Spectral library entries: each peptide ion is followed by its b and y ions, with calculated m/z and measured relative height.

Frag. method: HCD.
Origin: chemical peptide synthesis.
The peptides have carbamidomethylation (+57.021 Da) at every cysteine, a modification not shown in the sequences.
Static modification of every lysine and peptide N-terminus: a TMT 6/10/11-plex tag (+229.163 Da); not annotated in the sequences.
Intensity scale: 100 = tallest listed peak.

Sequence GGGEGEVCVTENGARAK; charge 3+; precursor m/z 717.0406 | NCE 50
287.1917 | 13 b1
344.2131 | 10 b2
366.2399 | 1 y5(2+)
376.2757 | 28 y1
401.2346 | 18 b3
423.2614 | 3 y6(2+)
447.3128 | 30 y2
530.2772 | 35 b4
587.2986 | 42 b5
716.3412 | 100 b6
731.4725 | 2 y5
815.4097 | 23 b7
845.5154 | 6 y6
975.4403 | 9 b8
1074.5087 | 2 b9
1075.6057 | 6 y8
1174.6742 | 3 y9
1334.7048 | 4 y10
1433.7732 | 1 y11

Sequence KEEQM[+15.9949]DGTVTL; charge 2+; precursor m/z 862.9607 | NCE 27
233.1496 | 7 y2
332.2180 | 2 y3
560.8073 | 3 b5(2+)
587.4281 | 2 b1
618.3207 | 55 b6(2+)
646.8315 | 5 b7(2+)
697.3553 | 40 b8(2+)
716.4707 | 2 b2
746.8895 | 100 b9(2+)
797.4133 | 57 b10(2+)
973.5718 | 2 b4
1120.6073 | 1 b5

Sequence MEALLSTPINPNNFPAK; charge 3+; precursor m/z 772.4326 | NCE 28
272.6864 | 8 y3(2+)
346.2206 | 2 y4(2+)
376.2757 | 8 y1
447.3128 | 5 y2
490.2533 | 1 b2
508.7899 | 36 y7(2+)
544.3656 | 100 y3
561.2904 | 3 b3
565.8114 | 10 y8(2+)
670.8798 | 13 y10(2+)
674.3745 | 11 b4
691.4340 | 17 y4
721.4037 | 2 y11(2+)
787.4586 | 15 b5
805.4769 | 10 y5
874.4905 | 9 b6
919.5199 | 4 y6
975.5382 | 26 b7
1016.5726 | 22 y7
1130.6156 | 5 y8
1185.6750 | 13 b9
1299.7180 | 20 b10
1340.7524 | 2 y10

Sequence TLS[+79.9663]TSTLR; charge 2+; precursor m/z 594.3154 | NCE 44
175.1190 | 100 y1
288.2030 | 14 y2
331.2179 | 27 b1
389.2507 | 4 y3
444.3019 | 11 b2
476.2827 | 6 y4
577.3304 | 7 y5

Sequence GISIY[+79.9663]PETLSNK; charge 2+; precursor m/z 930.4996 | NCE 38
287.1917 | 80 b1
376.2757 | 56 y1
400.2757 | 89 b2
487.3078 | 100 b3
490.3187 | 36 y2
509.2925 | 2 y7(2+)
577.3507 | 63 y3
600.3918 | 73 b4
630.8074 | 1 y8(2+)
690.4348 | 23 y4
791.4824 | 23 y5
843.4215 | 51 b5
920.5250 | 6 y6
1017.5778 | 72 y7
1069.5168 | 7 b7
1170.5646 | 3 b8
1260.6074 | 12 y8
1283.6486 | 2 b9
1373.6915 | 3 y9
1460.7235 | 9 y10
1484.7235 | 3 b11

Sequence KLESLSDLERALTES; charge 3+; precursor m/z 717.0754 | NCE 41
106.0499 | 6 y1
235.0925 | 2 y2
294.2177 | 30 b1(2+)
336.1401 | 2 y3
350.7597 | 16 b2(2+)
415.2810 | 57 b3(2+)
458.7970 | 32 b4(2+)
515.3391 | 12 b5(2+)
558.8551 | 9 b6(2+)
587.4281 | 8 b1
616.3685 | 100 b7(2+)
672.9106 | 18 b8(2+)
676.3624 | 11 y6
700.5121 | 1 b2
737.4319 | 15 b9(2+)
805.4050 | 3 y7
815.4824 | 3 b10(2+)
829.5547 | 4 b3
916.5868 | 2 b4
918.4891 | 22 y8
1033.5160 | 5 y9
1120.5481 | 8 y10
1231.7299 | 3 b7
1233.6321 | 4 y11
1320.6642 | 6 y12
1449.7068 | 2 y13
1562.7908 | 2 y14

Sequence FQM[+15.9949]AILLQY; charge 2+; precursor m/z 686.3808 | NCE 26
182.0812 | 3 y1
310.1397 | 19 y2
423.2238 | 8 y3
652.3326 | 3 b3
723.3697 | 28 b4
836.4538 | 75 b5
949.5378 | 100 b6
1062.6219 | 61 b7
1190.6805 | 5 b8